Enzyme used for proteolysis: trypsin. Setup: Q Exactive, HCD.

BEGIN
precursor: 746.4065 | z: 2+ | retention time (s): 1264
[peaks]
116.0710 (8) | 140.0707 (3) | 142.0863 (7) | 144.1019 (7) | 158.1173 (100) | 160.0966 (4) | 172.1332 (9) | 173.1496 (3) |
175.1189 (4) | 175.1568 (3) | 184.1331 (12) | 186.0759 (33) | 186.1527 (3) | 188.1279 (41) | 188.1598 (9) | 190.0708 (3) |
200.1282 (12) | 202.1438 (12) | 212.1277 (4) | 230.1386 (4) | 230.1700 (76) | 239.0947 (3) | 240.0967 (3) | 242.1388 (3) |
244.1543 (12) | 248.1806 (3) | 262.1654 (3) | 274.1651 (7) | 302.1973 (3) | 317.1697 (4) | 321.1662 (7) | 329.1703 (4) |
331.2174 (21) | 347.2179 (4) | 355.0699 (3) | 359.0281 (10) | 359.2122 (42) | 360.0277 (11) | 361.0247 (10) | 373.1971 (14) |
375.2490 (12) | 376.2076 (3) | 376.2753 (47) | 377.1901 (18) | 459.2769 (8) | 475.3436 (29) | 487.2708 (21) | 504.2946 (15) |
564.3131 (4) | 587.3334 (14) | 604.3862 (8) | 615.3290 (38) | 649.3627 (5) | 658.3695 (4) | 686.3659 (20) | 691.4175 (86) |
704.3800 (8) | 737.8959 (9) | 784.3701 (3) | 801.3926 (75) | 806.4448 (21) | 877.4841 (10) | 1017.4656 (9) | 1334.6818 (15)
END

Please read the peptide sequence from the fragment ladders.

Since the precursor at m/z 746.4065 has charge 2+, its neutral mass is 1490.798 Da.

For the y series, read from the C-terminus and start from water plus a proton (19.018):
y1 376.2753: +357.2575 = K(+229.16)
y2 475.3436: +99.0683 = V
y3 604.3862: +129.0426 = E
y4 691.4175: +87.0313 = S
y5 806.4448: +115.0273 = a gap consistent with D
y6 877.4841: +71.0393 = A
The whole peptide (MH+) lies 614.32 above the last y ion, matching an unread stretch

Reading the b ions from the N-terminus, with a proton (1.007) as the start:
b1 359.2122: +358.2049 = E with the terminal +229.16
b2 487.2708: +128.0586 = Q
b3 615.3290: +128.0582 = Q
b4 686.3659: +71.0369 = A
b5 801.3926: +115.0267 = a gap consistent with D
b7 1017.4656: +216.0730 = a gap that could be D + T, or E + S
The last b ion falls 456.33 short of MH+ minus water, which corresponds to a gap that could be K(+229.16) + V

Together the steps give [TMT6plex]-EQQA(115.0267 Da)SEVK[TMT6plex], with each open stretch written as its mass.

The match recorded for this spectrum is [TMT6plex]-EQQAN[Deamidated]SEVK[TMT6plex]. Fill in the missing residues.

- N[Deamidated]: calculated 115.027, observed 115.0267
Calculated mass 1490.798 Da; observed 1490.798 Da.

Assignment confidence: confident
Assigned peaks: {"230.1700": "tag ion", "331.2174": "a1", "359.2122": "b1", "376.2753": "y1", "459.2769": "a2", "475.3436": "y2", "487.2708": "b2", "587.3334": "a3", "604.3862": "y3", "615.3290": "b3", "658.3695": "a4", "686.3659": "b4", "691.4175": "y4", "737.8959": "precursor-NH3++", "784.3701": "b5-NH3", "801.3926": "b5", "806.4448": "y5", "877.4841": "y6", "1017.4656": "b7"}